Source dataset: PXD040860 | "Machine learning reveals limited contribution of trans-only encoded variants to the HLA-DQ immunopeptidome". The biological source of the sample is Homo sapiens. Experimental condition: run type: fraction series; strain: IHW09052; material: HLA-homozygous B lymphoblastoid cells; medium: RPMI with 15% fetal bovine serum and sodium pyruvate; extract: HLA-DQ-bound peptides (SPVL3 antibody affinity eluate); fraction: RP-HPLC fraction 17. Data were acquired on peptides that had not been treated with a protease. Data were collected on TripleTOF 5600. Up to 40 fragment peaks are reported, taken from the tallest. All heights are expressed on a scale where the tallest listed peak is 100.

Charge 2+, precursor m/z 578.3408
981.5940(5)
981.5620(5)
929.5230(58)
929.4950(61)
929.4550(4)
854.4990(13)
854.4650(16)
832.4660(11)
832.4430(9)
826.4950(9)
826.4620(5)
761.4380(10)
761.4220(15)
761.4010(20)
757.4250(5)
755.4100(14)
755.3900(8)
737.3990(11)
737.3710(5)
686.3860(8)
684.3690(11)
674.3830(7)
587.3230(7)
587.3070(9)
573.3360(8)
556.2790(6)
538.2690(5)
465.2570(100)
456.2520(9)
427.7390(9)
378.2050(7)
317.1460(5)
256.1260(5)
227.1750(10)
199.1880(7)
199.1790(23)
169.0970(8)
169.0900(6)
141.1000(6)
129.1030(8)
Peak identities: 573.3360 y7, 674.3830 y8, 761.4220 y9, 832.4430 y10, 929.4950 y11, 465.2570 y11^2, 227.1750 b2, 981.5620 b11, 456.2520 y11-18^2, 199.1790 a2, 141.1000 internal PA-28, 169.0970 internal PA, 256.1260 internal PAS, 317.1460 internal ASTG
Peptide call: IIPASTGAAKAVG
Confidence: very high, 99%
PTMs: none; Theoretical neutral mass: 1154.6659 Da; Mass error: +1.0 ppm; Intensity explained: 49%; Backbone bonds with an ion: 6 of 12; Protein match: Glyceraldehyde-3-phosphate dehydrogenase (GAPDH, P04406); Residues: 206-218; Organism: Homo sapiens; Order not fixed by the main ion series: G7-A11, V12-G13